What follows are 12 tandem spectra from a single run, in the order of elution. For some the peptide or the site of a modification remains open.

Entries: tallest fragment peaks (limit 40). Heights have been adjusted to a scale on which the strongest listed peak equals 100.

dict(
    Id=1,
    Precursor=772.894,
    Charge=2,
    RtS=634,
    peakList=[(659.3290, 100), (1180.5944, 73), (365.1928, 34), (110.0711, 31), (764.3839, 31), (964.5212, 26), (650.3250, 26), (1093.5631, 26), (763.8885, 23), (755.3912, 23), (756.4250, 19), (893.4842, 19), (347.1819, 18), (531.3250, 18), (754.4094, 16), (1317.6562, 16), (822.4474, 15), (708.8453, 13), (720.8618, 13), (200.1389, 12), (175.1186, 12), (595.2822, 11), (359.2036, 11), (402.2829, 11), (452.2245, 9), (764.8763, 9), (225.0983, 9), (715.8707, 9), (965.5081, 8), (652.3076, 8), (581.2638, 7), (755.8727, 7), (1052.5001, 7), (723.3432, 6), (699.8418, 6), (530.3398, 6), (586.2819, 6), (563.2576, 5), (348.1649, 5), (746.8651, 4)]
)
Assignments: y3 +VRK = 402.2829, y4 +Q = 530.3398, y6 +YE = 822.4474, y7 +A = 893.4842, y8 +A = 964.5212, y9 +E = 1093.5631, y10 +S = 1180.5944, y11 +H = 1317.6562, y11++ = 659.3290, y12++ +L = 715.8707, b3 +NLH = 365.1928, b4 +S = 452.2245, b5 +E = 581.2638, b6 +A = 652.3076, b7 +A = 723.3432, b12++ = 699.8418, y11-H2O++ = 650.3250, b3-H2O = 347.1819, b3-NH3 = 348.1649, b5-H2O = 563.2576, a2 = 200.1389, precursor-H2O++ = 763.8885, precursor-NH3++ = 764.3839, internal-HS = 225.0983, imm. H = 110.0711
Shortlist:
- NLHSEAAYEQVRK (confident, 99%)

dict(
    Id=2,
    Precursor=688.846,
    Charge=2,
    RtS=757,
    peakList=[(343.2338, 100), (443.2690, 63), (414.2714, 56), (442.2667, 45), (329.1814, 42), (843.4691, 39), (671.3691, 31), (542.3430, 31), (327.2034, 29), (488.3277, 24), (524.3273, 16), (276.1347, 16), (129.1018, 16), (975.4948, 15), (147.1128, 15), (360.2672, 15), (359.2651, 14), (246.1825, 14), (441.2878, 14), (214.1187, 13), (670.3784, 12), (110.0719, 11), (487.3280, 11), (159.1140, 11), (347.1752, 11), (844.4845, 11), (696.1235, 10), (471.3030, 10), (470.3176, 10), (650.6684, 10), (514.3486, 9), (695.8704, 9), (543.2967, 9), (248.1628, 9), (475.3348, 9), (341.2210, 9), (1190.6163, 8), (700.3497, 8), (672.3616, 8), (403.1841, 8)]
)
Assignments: y8 = 843.4691, b4 = 403.1841, y5-NH3 = 543.2967, a2 = 159.1140
Shortlist:
- SVTDMPVSGEAKR (possible, 60%)

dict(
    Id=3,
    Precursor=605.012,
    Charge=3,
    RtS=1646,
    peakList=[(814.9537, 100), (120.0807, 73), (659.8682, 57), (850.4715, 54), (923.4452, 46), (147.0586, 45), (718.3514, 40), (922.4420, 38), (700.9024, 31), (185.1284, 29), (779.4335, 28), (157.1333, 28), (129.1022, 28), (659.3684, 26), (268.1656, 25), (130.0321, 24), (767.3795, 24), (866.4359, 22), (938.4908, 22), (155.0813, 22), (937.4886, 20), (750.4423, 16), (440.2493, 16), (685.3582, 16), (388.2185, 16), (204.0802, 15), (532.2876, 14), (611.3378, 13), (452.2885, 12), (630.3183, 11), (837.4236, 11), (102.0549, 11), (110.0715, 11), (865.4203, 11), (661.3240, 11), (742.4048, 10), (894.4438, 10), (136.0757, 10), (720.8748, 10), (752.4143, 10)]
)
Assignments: y14++ = 779.4335, y15++ +A = 814.9537, y16++ +A = 850.4715, b2 +IA = 185.1284, b14++ = 720.8748, y1-H2O = 129.1022, y13-NH3++ = 742.4048, a2 = 157.1333, imm. E = 102.0549
Shortlist:
- IAAGCGRPLMEVNKLIK (probable, 90%)

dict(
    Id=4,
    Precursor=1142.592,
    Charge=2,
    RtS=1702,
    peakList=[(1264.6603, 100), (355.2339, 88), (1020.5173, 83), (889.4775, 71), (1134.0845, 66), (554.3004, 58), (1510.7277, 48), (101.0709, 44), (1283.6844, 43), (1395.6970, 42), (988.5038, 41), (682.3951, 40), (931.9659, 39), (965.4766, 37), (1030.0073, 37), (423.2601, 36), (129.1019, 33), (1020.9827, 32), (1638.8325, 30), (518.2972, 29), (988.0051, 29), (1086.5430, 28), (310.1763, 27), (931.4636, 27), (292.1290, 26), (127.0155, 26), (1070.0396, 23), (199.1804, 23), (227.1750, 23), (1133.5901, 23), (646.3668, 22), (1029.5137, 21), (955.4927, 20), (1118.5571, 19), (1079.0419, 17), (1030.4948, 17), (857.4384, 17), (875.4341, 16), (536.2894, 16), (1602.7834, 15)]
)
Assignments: y2 +YK = 310.1763, y3 +L = 423.2601, y4 +M = 554.3004, y5 +K = 682.3951, y10 = 1264.6603, y11 +M = 1395.6970, y12 +D = 1510.7277, y13 +K = 1638.8325, y15++ +YQ = 965.4766, y16++ +Q = 1029.5137, b2 +LL = 227.1750, b3 +Q = 355.2339, b4 +Y = 518.2972, b7 +QKD = 889.4775, b8 +M = 1020.5173, b13 = 1602.7834, b15++ +KM = 931.4636, b16++ +L = 988.0051, y1-H2O = 129.1019, y4-H2O = 536.2894, y14-NH3++ = 875.4341, y16-NH3++ = 1020.9827, a2 = 199.1804, precursor-H2O++ = 1133.5901, precursor-NH3++ = 1134.0845, internal-QY = 292.1290, imm. Q = 101.0709, b15++ isotope = 931.9659, b16++ isotope = 988.5038, y16++ isotope = 1030.0073
Shortlist:
- LLQYQKDMPEENIKMLYK (confident, 99%)

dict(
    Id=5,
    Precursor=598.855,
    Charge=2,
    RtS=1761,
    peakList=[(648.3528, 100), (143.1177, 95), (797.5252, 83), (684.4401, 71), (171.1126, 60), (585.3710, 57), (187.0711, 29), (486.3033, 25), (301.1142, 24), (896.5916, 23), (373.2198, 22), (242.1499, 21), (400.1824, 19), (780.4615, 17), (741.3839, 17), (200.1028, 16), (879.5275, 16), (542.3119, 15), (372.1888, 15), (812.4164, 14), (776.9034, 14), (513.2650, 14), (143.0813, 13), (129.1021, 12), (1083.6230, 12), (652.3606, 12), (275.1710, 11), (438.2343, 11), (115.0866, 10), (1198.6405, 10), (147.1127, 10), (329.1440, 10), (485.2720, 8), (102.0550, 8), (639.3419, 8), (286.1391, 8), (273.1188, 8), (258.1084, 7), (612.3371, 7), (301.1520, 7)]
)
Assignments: y3 +PTR = 373.2198, y4 +L = 486.3033, y5 +V = 585.3710, y6 +V = 684.4401, y7 +L = 797.5252, y8 +V = 896.5916, b4 = 301.1142, b5 +V = 400.1824, b6 +L = 513.2650, b7 +V = 612.3371, a4 = 273.1188, a5 = 372.1888, a6 = 485.2720, internal-GEV = 286.1391, imm. E = 102.0550
Shortlist:
- GGGEVLVVLPTR (confident, 99%)
Probable co-eluting peptide: AVAAGEPDGFVKTLYGAK, charge 3, m/z 598.65; its peaks: y1 = 147.1127, b2 = 171.1126, b3 = 242.1499, y3 = 275.1710, y4 = 438.2343, y7 = 780.4615, y8 = 879.5275, y10 = 1083.6230, y11 = 1198.6405

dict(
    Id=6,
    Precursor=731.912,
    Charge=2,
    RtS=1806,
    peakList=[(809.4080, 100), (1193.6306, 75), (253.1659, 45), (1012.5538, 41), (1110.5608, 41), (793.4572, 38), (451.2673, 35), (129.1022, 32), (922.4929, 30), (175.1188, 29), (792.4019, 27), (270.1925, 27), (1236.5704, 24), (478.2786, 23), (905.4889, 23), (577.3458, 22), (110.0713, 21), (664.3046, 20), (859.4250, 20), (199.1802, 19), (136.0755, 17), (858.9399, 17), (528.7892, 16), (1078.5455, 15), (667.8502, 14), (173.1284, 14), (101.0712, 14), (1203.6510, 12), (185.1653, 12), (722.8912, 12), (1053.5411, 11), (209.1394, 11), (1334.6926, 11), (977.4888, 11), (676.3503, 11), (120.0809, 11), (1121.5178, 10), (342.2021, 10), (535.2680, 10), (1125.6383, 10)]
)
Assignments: y1 +R = 175.1188, y3 +LY = 451.2673, y10 = 1193.6306, b2 +IR = 270.1925, b9 = 1012.5538, b10 +L = 1125.6383, b2-NH3 = 253.1659, imm. Q = 101.0712, imm. F = 120.0809, imm. Y = 136.0755
Shortlist:
- IRPVVQFGDLYR (probable, 90%)
Probable co-eluting peptide: VIQHVPADMGGALLKETMQR, charge 3, m/z 732.06; its peaks: b4 = 478.2786, y4 = 535.2680, b5 = 577.3458, y5 = 664.3046, y6 = 792.4019, y7 = 905.4889, y11 = 1203.6510, y12 = 1334.6926

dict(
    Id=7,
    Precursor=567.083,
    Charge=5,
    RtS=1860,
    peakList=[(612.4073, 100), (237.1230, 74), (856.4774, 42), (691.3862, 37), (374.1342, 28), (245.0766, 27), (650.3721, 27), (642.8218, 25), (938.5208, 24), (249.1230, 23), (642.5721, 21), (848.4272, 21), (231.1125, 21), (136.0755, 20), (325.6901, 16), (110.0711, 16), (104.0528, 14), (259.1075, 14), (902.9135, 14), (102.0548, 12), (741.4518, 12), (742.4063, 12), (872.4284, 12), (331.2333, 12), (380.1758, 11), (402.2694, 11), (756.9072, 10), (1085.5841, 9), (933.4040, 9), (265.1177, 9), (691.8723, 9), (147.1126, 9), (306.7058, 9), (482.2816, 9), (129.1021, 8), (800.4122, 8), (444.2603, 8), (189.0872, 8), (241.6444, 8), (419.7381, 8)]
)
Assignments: y4 = 482.2816, y4++ = 241.6444, y6 +PA = 650.3721, y6++ = 325.6901, b2 +TY = 265.1177, a2 = 237.1230, imm. E = 102.0548, imm. H = 110.0711, imm. Y = 136.0755
Shortlist:
- TYPVDFHYLPPLHDDEELPAHVAR (possible, 60%)

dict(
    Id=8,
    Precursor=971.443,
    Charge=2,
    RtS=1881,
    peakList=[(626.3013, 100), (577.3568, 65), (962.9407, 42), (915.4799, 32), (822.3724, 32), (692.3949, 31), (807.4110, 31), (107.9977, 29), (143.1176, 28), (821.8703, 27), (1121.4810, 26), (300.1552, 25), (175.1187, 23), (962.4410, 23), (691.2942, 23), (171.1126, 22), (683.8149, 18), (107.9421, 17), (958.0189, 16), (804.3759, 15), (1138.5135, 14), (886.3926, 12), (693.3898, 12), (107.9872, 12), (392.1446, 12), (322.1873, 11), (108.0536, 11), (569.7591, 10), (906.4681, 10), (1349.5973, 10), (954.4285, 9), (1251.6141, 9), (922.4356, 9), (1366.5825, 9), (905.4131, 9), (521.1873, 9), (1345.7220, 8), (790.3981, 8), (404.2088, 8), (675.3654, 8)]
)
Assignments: y1 +R = 175.1187, y2 +F = 322.1873, y4 +VR = 577.3568, y6 +DD = 807.4110, y7 +D = 922.4356, y9 +SE = 1138.5135, y9++ = 569.7591, y10++ +I = 626.3013, y11++ +D = 683.8149, y13++ +FE = 821.8703, y14++ +E = 886.3926, b2 +GI = 171.1126, b3 +E = 300.1552, b6 +FED = 691.2942, b7 +I = 804.3759, y7-NH3 = 905.4131, y9-NH3 = 1121.4810, y11-NH3 = 1349.5973, a2 = 143.1176, precursor-H2O++ = 962.4410, internal-FED = 392.1446, internal-EFED = 521.1873, y13++ isotope = 822.3724, precursor-H2O++ isotope = 962.9407
Shortlist:
- GIEFEDISEDDDVRFR (confident, 99%)

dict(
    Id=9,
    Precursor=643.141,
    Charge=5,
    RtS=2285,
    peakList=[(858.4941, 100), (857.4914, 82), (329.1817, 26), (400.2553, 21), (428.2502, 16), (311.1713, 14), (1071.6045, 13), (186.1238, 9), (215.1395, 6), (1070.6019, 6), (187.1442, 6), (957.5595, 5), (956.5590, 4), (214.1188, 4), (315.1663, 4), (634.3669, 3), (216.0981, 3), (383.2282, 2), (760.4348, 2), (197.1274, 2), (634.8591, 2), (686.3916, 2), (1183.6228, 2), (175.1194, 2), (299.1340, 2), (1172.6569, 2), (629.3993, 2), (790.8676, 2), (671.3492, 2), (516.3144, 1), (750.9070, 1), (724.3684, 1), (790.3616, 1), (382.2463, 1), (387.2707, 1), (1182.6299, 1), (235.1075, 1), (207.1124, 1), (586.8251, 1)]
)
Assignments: nothing assigned
Shortlist: not identified
Seems to contain ions of: LTNVPMLEVLR, charge 2, m/z 642.87; its peaks: y1 = 175.1194, b2 = 215.1395, b3 = 329.1817, y3 = 387.2707, b4 = 428.2502, y4 = 516.3144, y5 = 629.3993, y6 = 760.4348, y7 = 857.4914, y8 = 956.5590, y9 = 1070.6019

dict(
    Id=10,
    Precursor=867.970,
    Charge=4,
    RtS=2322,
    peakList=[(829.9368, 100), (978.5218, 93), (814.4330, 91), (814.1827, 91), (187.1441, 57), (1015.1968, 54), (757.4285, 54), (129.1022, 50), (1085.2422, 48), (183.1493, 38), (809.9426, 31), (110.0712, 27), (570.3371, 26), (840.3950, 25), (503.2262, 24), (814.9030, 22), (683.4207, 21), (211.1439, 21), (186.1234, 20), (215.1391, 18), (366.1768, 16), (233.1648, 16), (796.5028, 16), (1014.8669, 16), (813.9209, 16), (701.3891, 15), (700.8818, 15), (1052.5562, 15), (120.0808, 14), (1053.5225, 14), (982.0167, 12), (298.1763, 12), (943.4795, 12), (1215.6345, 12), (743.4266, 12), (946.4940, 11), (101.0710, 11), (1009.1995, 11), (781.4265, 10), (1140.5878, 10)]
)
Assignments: y5 = 570.3371, y6 +I = 683.4207, y7 +L = 796.5028, y14++ = 829.9368, y17++ +PSL = 978.5218, b11 = 1215.6345, b13++ +GK = 700.8818, b14++ +I = 757.4285, a2 = 233.1648, internal-IPS = 298.1763, imm. Q = 101.0710, imm. H = 110.0712, imm. F = 120.0808, b13++ isotope = 701.3891
Shortlist:
- IFGENKVQEGLGKIPSLPPDTEWHLIGPLQR (possible, 55%)
- VFGENKVQEALGKIPSLPPDTEWHLIGPLQR (unlikely, 5%)
Different peptides fit this precursor.

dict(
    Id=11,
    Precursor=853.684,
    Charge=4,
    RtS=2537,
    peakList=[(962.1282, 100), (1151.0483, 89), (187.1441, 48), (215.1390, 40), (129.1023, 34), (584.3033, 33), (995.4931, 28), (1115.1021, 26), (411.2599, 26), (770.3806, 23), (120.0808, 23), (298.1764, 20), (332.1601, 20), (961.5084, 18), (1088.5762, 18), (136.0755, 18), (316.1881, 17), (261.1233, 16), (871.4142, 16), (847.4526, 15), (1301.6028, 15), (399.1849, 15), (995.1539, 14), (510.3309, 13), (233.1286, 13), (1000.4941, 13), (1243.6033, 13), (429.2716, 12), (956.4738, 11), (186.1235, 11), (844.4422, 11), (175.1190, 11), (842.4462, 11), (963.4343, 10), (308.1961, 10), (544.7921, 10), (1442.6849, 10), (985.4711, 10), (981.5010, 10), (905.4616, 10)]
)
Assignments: y1 +R = 175.1190, y12++ = 770.3806, y14++ +SD = 871.4142, y16++ +LD = 985.4711, y19++ +PYA = 1151.0483, y21++ +GK = 1243.6033, y25++ = 1442.6849, y25+++ = 962.1282, y26+++ +V = 995.1539, b2 +TL = 215.1390, b3 +T = 316.1881, b4 +L = 429.2716, b3-H2O = 298.1764, b4-H2O = 411.2599, b5-H2O = 510.3309, a2 = 187.1441, internal-GK = 186.1235, internal-PY-CO = 233.1286, internal-PY = 261.1233, internal-PYA = 332.1601, internal-PSVD = 399.1849, internal-PSVDGK = 584.3033, imm. F = 120.0808, imm. Y = 136.0755, y26+++ isotope = 995.4931
Shortlist:
- TLTLVPSVDGKPYALDSDGNCWRVYPFIER (probable, 90%)

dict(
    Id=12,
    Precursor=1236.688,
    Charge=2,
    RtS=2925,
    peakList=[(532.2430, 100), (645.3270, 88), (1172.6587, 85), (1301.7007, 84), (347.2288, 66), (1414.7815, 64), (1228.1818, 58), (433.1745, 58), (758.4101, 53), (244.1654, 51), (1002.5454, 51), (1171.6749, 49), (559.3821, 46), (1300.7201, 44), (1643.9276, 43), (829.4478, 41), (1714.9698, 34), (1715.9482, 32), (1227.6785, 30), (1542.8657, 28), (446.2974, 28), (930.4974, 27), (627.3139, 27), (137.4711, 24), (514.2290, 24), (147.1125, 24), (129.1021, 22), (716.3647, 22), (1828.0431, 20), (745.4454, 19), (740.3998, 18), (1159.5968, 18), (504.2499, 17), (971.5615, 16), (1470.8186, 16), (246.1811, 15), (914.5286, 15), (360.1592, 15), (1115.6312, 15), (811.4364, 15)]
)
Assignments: y1 +K = 147.1125, y2 +V = 246.1811, y3 +T = 347.2288, y4 +V = 446.2974, y5 +L = 559.3821, y7 +AD = 745.4454, y10 +GAE = 1002.5454, y11 +L = 1115.6312, y12 +G = 1172.6587, y13 +E = 1301.7007, y14 +I = 1414.7815, y15 +K = 1542.8657, y16 +T = 1643.9276, y17 +A = 1714.9698, y18 +L = 1828.0431, y18++ = 914.5286, b4 = 433.1745, b5 +V = 532.2430, b6 +I = 645.3270, b7 +L = 758.4101, b8 +A = 829.4478, b9 +T = 930.4974, b11 +KI = 1171.6749, b12 +E = 1300.7201, b14 +GL = 1470.8186, y1-H2O = 129.1021, b5-H2O = 514.2290, b6-H2O = 627.3139, b7-H2O = 740.3998, b8-H2O = 811.4364, a5 = 504.2499, precursor-H2O++ = 1227.6785, precursor-NH3++ = 1228.1818, internal-MEV = 360.1592
Shortlist:
- ATMEVILATKIEGLGAEADLVTVK (confident, 99%)

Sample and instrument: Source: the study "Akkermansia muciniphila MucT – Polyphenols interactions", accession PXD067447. Species of origin: Akkermansia muciniphila ATCC BAA-835. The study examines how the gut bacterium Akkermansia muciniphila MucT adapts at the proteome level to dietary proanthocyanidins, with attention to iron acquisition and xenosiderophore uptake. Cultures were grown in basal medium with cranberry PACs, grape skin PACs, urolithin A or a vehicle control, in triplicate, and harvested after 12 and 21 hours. Digested with trypsin. Instrument: Orbitrap Exploris 480 (fragmentation by HCD).